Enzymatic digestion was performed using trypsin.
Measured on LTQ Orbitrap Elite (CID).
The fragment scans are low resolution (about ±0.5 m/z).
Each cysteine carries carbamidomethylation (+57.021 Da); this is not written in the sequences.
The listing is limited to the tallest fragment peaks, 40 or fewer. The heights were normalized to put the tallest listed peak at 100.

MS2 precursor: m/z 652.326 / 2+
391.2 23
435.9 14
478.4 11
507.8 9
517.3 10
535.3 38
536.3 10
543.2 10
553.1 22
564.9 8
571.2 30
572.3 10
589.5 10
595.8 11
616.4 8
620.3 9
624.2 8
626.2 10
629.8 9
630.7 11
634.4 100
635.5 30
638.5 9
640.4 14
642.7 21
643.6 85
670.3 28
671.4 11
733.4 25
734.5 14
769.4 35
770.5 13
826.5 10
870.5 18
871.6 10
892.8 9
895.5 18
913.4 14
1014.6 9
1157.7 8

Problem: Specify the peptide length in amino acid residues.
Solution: It has 12 residues.

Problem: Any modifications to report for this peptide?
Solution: Yes. The peptide carries the following: formylation on the N-terminus.

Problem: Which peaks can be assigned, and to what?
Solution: 391.2 y3 | 478.4 y4 | 535.3 y5 | 634.4 y6 | 733.4 y7 | 870.5 y8 | 435.9 y8^2 | 1014.6 y10 | 507.8 y10^2 | 564.9 y11^2 | 571.2 b5 | 670.3 b6 | 769.4 b7 | 826.5 b8 | 913.4 b9 | 1157.7 b11 | 616.4 y6-H2O | 895.5 b9-H2O | 543.2 a5 | 643.6 prec-H2O^2 | 536.3 y5+i | 572.3 b5+i | 635.5 y6+i | 671.4 b6+i | 734.5 y7+i | 770.5 b7+i | 871.6 y8+i

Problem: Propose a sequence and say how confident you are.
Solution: (fo)-FNGSHVVGSPFK (prob. 90%)

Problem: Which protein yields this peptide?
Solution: Filamin-B (FLNB, O75369), residues 2361 to 2372.